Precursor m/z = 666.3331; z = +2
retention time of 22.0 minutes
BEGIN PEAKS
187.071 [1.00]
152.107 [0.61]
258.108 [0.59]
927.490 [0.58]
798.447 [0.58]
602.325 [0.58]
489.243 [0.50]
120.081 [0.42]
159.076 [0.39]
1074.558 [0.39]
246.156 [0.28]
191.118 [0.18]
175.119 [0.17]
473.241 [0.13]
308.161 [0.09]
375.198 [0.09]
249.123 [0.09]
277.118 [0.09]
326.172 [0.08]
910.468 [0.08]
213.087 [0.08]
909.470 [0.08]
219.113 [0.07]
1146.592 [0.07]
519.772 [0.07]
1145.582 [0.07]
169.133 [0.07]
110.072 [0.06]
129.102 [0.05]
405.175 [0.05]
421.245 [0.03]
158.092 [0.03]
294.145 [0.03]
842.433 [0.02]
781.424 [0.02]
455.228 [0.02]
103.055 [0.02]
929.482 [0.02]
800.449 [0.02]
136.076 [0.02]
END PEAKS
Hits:
- DAAFEK[Crotonyl]INEAR (prob. 99%)
PTMs: crotonylation on K6
Precursor error: -0.1 ppm
Matched intensity: 84%
Cleavages seen: 9 of 10
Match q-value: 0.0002
From protein: Outer membrane protein TolC (tolC, P02930)
Residues: 47-57
Order taken from the database: D1-A2
Peaks accounted for:
175.119,y1 +R
246.156,y2 +A
375.198,y3 +E
489.243,y4 +N
602.325,y5 +I
798.447,y6 +K[Crotonyl]
927.490,y7 +E
1074.558,y8 +F
187.071,b2 +DA
258.108,b3 +A
405.175,b4 +F
158.092,y1-NH3
781.424,y6-NH3
909.470,y7-H2O
910.468,y7-NH3
159.076,a2
191.118,int AF-CO
219.113,int AF
249.123,int FE-CO
277.118,int FE
308.161,int EK[Crotonyl]-H2O
326.172,int EK[Crotonyl]
455.228,int FEK[Crotonyl]-H2O
473.241,int FEK[Crotonyl]
120.081,Imm-F

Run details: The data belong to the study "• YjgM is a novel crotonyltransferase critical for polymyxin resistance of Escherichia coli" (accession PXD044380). Taxon: Escherichia coli. The protease used was trypsin. Recorded with HCD fragmentation (instrument: Q Exactive).